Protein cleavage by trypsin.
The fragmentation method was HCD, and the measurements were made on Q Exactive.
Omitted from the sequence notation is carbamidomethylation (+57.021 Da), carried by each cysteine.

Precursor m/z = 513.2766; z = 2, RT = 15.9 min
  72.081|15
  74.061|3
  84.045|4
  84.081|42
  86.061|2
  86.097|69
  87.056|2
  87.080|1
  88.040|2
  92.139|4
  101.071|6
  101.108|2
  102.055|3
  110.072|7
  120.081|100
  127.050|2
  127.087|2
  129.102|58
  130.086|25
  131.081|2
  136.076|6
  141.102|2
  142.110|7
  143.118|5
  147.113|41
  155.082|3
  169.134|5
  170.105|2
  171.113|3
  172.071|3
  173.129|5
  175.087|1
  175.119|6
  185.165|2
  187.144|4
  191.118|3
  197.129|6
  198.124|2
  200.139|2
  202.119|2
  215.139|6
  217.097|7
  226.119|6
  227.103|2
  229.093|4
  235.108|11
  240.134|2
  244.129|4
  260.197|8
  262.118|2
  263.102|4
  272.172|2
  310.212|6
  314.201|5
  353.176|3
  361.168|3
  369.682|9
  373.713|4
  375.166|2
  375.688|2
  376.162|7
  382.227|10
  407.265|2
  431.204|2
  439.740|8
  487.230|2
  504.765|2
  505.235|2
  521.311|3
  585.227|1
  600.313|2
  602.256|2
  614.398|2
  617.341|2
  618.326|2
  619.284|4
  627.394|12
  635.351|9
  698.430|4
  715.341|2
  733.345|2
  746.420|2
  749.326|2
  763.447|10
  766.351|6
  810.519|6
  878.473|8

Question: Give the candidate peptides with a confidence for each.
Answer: FDKNNFIK - 0.99

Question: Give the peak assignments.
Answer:
84.081,immonium K-NH3
86.097,immonium L/I
87.056,immonium N
88.040,immonium D
101.108,immonium K
120.081,immonium F
129.102,y1-H2O
130.086,y1-NH3
147.113,y1
229.093,internal NN
235.108,a2
244.129,internal DK
260.197,y2
262.118,internal NF
263.102,b2
373.713,y6-NH3^2
375.166,b6-NH3^2
376.162,internal NNF
382.227,y6^2
407.265,y3
439.740,y7^2
487.230,b4-H2O
504.765,prec-NH3^2
505.235,b4
521.311,y4
602.256,b5-NH3
618.326,y5-NH3
619.284,b5
635.351,y5
746.420,y6-NH3
749.326,b6-NH3
763.447,y6
766.351,b6
878.473,y7

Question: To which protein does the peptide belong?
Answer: Transcriptional regulator CdaR (Cst_c03590, L7VPA1, Thermoclostridium stercorarium), residues 109 to 116.